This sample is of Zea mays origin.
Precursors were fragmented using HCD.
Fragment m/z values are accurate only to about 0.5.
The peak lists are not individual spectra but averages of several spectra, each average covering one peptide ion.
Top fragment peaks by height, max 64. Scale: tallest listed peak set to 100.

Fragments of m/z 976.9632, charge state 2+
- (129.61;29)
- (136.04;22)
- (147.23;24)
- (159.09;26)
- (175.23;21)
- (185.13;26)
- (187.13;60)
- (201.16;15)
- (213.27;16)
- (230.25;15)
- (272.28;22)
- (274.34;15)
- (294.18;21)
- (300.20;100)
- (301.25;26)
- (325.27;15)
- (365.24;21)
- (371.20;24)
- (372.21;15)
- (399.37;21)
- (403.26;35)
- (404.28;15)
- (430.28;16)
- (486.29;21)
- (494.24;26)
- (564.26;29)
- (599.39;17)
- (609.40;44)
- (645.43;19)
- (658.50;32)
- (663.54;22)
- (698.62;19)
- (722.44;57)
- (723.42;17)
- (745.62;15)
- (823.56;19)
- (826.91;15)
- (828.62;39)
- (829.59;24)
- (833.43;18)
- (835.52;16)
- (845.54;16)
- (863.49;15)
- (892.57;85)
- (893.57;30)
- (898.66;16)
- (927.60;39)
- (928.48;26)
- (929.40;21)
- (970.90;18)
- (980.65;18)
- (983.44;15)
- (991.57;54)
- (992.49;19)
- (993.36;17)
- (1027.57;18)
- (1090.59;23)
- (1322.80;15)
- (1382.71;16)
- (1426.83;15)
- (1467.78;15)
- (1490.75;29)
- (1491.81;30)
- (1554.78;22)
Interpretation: GELVSDDM[+15.9949]VVGIIDEAM[+15.9949]K 99%
Modifications: oxidation on M8 and oxidation on M17; Share of listed intensity explained: 48%
Ions assigned: 300.20 -> b3, 892.57 -> y8, 187.13 -> b2, 722.44 -> y6, 991.57 -> y9, 609.40 -> y5, 893.57 -> y8 isotope, 159.09 -> a2, 494.24 -> y4, 147.23 -> y1, 371.20 -> a4, 1090.59 -> y10, 272.28 -> a3, 1554.78 -> y14, 365.24 -> y3, 399.37 -> b4, 486.29 -> b5, 294.18 -> y2, 992.49 -> y9 isotope, 723.42 -> y6 isotope, 845.54 -> b8-18, 835.52 -> y7, 1467.78 -> y13, 863.49 -> b8